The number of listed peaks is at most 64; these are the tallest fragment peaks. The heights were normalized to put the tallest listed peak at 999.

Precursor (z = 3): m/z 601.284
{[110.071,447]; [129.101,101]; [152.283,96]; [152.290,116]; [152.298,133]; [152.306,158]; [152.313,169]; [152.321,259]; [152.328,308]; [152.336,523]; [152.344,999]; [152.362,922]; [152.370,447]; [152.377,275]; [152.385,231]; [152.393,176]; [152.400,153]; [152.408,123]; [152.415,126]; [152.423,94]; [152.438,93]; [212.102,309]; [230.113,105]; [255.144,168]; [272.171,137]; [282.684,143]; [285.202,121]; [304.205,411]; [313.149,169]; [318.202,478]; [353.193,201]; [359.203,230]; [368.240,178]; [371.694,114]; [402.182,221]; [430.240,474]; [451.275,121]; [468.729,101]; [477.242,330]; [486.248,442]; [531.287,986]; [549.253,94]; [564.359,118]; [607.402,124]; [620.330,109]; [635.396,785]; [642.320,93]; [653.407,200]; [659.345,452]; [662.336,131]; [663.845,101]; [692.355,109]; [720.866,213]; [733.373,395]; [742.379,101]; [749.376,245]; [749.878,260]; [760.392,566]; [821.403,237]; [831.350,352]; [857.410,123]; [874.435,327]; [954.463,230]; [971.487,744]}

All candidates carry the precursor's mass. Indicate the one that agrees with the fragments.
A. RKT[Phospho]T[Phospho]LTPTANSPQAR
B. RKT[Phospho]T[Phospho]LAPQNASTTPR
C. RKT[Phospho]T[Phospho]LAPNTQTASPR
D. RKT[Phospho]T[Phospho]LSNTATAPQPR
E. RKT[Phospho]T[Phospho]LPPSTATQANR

Candidate C. The number of matched b and y ions is 1 for A, 6 for B, 11 for C, 2 for D and 1 for E.

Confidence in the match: near certain
Matched peaks:
y2	272.171
y3	359.203
y4	430.240
y5	531.287
y6	659.345
y7	760.392
y8	874.435
y9	971.487
y9^2	486.248
b2	285.202
b6	831.350
y2-NH3	255.144
y6-NH3	642.320
y7-H2O	742.379
y7-H2O^2	371.694
y8-NH3	857.410
y9-NH3	954.463
y9-H2O^2	477.242
b3-H3PO4	368.240
b4-H3PO4	549.253
b5-H3PO4	662.336
b6-H3PO4	733.373
internal-PNT	313.149